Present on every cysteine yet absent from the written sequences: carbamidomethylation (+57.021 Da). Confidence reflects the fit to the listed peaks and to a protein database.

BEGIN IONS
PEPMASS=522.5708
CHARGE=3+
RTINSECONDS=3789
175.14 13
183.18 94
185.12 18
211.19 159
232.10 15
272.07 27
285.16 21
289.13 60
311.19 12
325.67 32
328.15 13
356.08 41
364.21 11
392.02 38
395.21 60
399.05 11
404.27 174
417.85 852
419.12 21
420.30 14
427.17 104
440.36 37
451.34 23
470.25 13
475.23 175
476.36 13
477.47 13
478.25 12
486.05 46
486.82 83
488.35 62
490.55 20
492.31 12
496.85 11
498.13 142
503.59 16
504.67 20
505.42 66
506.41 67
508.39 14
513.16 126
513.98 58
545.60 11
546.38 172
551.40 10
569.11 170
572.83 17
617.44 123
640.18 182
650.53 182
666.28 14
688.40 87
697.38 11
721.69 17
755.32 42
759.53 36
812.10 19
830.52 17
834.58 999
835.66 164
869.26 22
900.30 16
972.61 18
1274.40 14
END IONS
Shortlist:
1. GYGGDSGAAAAAAAADGGR | 99%
Molecular formula: C62H96N22O26
Calculated mass: 1564.6866 Da
Precursor error: +2.5 ppm
From protein: Major ampullate spidroin 3C variant 1 (MaSp3C1, A0A8X7BMM6)
Position in protein: 396-414
Precursor neutral mass: 1564.691 Da
Order not shown by the fragments: Y2-G7, G17-R19
Peak annotations: 289.13 is y3 +GGR | 404.27 is y4 +D | 617.44 is y7 +AAA | 688.40 is y8 +A | 759.53 is y9 +A | 830.52 is y10 +A | 451.34 is y11++ +A | 486.82 is y12++ +A | 755.32 is y18++ | 272.07 is y3-NH3 | 506.41 is y13-H2O++ | 395.21 is b10-H2O++ | 475.23 is y5 or b12++ | 546.38 is y6 or b14++

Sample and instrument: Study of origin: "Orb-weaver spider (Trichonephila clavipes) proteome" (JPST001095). Sample organism: Trichonephila clavipes. Peptides were generated by digestion with trypsin. Spectrometer: LTQ Orbitrap. The fragment scans are low resolution (about ±0.5 m/z).